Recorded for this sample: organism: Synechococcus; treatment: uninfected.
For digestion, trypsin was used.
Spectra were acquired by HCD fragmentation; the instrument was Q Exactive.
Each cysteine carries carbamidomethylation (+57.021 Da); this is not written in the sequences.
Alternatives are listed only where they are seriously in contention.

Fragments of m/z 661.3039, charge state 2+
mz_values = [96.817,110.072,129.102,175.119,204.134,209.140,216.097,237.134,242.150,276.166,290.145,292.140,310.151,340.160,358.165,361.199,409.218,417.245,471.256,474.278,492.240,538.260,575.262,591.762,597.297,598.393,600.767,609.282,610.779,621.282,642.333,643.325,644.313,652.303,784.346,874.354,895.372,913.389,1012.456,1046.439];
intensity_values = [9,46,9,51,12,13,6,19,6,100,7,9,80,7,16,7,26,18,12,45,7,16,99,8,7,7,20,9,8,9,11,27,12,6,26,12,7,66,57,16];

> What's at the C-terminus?
It is arginine (R).

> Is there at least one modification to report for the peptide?
None to report.

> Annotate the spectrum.
276.166 → y2
575.262 → y9^2+
310.151 → b3
913.389 → y7
1012.456 → y8
175.119 → y1
110.072 → Imm-H
784.346 → y6
409.218 → b4
237.134 → int HV
1046.439 → b9
538.260 → b5
209.140 → int HV-CO
292.140 → b3-H2O
621.282 → y5
610.779 → y10^2+
492.240 → y4
895.372 → y7-H2O
652.303 → p-H2O^2+

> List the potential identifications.
TAHVEYETDTR
Reliability: 99%
Not ruled out: none found

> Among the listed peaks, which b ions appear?
b3, b4, b5 and b9.